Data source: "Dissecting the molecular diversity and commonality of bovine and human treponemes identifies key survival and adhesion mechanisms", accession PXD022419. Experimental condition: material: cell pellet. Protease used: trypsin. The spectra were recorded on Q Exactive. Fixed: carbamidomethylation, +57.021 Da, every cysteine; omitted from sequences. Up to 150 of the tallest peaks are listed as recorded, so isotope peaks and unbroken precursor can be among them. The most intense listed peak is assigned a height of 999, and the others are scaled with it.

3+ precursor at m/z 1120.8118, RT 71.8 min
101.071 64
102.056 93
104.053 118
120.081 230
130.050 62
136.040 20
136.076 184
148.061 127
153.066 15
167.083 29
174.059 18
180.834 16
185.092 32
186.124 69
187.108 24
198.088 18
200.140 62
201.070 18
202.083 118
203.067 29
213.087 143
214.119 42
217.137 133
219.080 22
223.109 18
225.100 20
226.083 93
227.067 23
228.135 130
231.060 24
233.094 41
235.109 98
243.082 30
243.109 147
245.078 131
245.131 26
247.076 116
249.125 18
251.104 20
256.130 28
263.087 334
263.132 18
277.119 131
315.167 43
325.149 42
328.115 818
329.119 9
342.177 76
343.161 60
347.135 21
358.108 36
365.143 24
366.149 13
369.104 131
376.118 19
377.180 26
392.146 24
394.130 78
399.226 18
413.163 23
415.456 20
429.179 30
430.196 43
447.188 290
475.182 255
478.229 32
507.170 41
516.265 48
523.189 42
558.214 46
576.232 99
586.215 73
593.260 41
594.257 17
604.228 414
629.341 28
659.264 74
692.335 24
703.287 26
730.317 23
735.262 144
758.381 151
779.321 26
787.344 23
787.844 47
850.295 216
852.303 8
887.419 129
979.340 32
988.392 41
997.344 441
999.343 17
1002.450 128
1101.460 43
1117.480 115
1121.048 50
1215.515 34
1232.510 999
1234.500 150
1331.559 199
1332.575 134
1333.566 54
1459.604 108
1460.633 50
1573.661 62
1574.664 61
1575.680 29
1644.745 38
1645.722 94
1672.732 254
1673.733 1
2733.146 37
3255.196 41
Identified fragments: 148.061 y1 | 263.087 y2 | 394.130 y3 | 997.344 y8 | 245.131 b2 | 516.265 b4 | 629.341 b5 | 758.381 b6 | 887.419 b7 | 1002.450 b8 | 1117.480 b9 | 1232.510 b10 | 1331.559 b11 | 1459.604 b12 | 730.317 b12^2+ | 1573.661 b13 | 787.344 b13^2+ | 1672.732 b14 | 130.050 y1-H2O | 245.078 y2-H2O | 376.118 y3-H2O | 979.340 y8-H2O | 217.137 a2 | 1644.745 a14 | 185.092 internal PD-CO | 186.124 internal NV-CO | 200.140 internal VQ-CO | 202.083 internal SN | 203.067 internal DD-CO | 213.087 internal PD | 214.119 internal NV | 219.080 internal MD-CO | 223.109 internal YS-CO | 228.135 internal VQ | 231.060 internal DD | 243.109 internal QN | 247.076 internal MD | 251.104 internal YS | 277.119 internal FE | 315.167 internal SNI | 328.115 internal PDD | 342.177 internal VQN | 343.161 internal DVQ | 347.135 internal YSN-H2O | 365.143 internal YSN | 377.180 internal NVY | 392.146 internal DFE | 475.182 internal PDDF | 478.229 internal YSNI | 507.170 internal DDFE | 735.262 internal PDDFEM | 101.071 Q immonium | 102.056 E immonium | 104.053 M immonium | 120.081 F immonium | 136.076 Y immonium | 329.119 internal PDD isotope | 366.149 internal YSN isotope | 1574.664 b13 isotope | 1575.680 b13 2nd isotope | 1673.733 b14 isotope
Likeliest peptide: MIDRIEEDDDVQNVYSNIDVPDDFEMDE (confidence 99%)
Monoisotopic mass: 3359.3970 Da
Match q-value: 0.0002
From protein: Probable transcriptional regulatory protein FUT82_16160 (yebC, A0A0B7GXH5)
Residues: 220-247
Precursor neutral mass: 3359.414 Da